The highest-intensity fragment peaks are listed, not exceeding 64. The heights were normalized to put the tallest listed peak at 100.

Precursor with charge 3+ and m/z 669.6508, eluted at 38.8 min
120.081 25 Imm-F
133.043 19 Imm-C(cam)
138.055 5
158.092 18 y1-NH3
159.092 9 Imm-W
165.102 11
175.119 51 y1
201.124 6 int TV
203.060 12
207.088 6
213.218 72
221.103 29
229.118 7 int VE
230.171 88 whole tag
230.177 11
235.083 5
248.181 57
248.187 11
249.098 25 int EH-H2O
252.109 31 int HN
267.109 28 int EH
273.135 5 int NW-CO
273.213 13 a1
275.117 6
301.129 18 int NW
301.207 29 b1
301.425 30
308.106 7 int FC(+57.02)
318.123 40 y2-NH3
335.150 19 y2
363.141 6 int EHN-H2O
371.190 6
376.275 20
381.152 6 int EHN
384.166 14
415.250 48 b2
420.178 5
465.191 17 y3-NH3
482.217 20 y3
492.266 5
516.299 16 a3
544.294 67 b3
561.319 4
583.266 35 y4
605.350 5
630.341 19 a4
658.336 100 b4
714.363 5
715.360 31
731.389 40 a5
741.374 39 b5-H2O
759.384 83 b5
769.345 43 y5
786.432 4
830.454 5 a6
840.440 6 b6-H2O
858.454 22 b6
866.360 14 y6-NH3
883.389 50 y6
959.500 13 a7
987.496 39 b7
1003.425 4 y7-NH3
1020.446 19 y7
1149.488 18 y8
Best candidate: (+229.16)-ANENTVEHNWTFC(+57.02)R - near certain, 99%
Mods: a TMT 6/10/11-plex tag on the N-terminus and carbamidomethylation on C13; Molecular formula: C83[13C]4H128N25[15N]O27S; Monoisotopic mass: 2005.9267 Da; Precursor mass error: +1.9 ppm; Backbone bonds with an ion: 13 of 13; Protein: BTB/POZ domain-containing protein KCTD6 (Kctd6, Q8BNL5); Protein's organism: Mus musculus; Stretches of unproven order: none

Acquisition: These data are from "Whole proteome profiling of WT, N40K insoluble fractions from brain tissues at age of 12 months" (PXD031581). The sample was taken from Mus musculus. The sample: run type: fraction series; material: hippocampus; time: 12 months of age; extract: RIPA-insoluble fraction (8 M urea, 2% SDS); tmt mix: wild type and N40K transgenic; fraction: 34. Proteins were subjected to digestion with trypsin. Instrument used: Q Exactive HF. Fragmentation used: HCD.